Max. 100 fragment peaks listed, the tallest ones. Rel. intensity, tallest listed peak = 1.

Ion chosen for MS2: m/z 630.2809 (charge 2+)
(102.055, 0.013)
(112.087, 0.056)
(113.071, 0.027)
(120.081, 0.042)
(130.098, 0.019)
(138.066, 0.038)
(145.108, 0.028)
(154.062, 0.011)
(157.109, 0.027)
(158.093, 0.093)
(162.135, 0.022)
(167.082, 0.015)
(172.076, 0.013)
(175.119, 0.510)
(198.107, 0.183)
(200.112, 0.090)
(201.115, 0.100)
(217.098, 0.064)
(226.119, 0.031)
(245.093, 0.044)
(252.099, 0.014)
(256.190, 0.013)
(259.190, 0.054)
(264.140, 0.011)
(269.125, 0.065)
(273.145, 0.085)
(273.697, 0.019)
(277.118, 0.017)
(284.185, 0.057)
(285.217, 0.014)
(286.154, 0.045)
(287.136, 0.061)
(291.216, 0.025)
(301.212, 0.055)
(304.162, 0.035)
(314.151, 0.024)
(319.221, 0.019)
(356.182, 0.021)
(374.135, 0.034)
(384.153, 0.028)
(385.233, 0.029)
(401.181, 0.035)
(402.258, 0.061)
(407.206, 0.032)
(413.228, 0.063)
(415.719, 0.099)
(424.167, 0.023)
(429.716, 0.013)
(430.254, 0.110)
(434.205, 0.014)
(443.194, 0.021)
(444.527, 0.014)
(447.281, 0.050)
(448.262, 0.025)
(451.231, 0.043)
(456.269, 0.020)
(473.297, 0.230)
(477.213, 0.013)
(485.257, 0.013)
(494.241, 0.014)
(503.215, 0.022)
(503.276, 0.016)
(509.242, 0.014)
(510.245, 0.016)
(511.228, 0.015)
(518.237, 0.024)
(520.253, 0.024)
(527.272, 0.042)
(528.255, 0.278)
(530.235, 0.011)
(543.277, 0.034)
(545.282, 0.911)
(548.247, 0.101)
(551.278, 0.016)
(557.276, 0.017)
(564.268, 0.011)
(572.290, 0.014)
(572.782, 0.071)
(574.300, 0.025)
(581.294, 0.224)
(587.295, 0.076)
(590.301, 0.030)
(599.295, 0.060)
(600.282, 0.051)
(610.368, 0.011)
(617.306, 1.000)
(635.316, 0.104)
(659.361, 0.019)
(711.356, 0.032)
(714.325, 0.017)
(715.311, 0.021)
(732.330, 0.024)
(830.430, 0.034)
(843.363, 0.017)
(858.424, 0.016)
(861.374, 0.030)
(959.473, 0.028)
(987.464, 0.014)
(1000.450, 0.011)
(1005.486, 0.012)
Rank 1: (+144.10)-REDPS(+79.97)FER
Estimated confidence: very high, 99%
Molecular formula: C47[13C]3H79N15[15N]O20P
Share of listed intensity explained: 60%
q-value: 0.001
From protein: SAFB-like transcription modulator (SLTM, Q9NWH9)
Location: 811-818
Measured neutral mass: 1258.547 Da
Annotated peaks: 175.119: y1 | 304.162: y2 | 451.231: y3 | 301.212: b1 | 430.254: b2 | 545.282: b3 | 157.109: y1-H2O | 158.093: y1-NH3 | 286.154: y2-H2O | 287.136: y2-NH3 | 434.205: y3-NH3 | 520.253: y4-H3PO4 | 617.306: y5-H3PO4 | 732.330: y6-H3PO4 | 861.374: y7-H3PO4 | 413.228: b2-NH3 | 527.272: b3-H2O | 528.255: b3-NH3 | 711.356: b5-H3PO4 | 356.182: b5-H3PO4++ | 858.424: b6-H3PO4 | 429.716: b6-H3PO4++ | 987.464: b7-H3PO4 | 494.241: b7-H3PO4++ | 402.258: a2 | 581.294: parent-H3PO4++ | 277.118: internal-FE | 102.055: immonium E | 112.087: immonium R-NH3 | 120.081: immonium F | 145.108: intact tag

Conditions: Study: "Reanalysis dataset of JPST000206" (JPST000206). The sample comes from Homo sapiens. Sample details: strain: HCT116; material: cells; extract: IMAC phosphopeptide enrichment; itraq mix: metastatic clone (116, 117) and non-metastatic parent clone (114, 115). Proteins were digested with trypsin. Instrument of acquisition: LTQ Orbitrap Velos.